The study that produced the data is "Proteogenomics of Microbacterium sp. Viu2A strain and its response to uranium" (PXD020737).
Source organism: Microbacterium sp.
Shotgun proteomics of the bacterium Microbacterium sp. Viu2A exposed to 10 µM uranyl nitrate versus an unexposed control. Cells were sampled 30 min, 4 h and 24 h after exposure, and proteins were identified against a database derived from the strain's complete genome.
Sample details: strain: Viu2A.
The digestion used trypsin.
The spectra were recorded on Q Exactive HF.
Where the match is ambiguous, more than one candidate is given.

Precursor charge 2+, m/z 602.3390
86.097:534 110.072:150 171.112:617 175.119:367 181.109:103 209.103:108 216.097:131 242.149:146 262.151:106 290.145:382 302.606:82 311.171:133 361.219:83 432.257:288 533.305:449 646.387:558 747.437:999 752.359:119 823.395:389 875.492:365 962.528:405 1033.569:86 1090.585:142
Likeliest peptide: none found
Precursor neutral mass: 1202.663 Da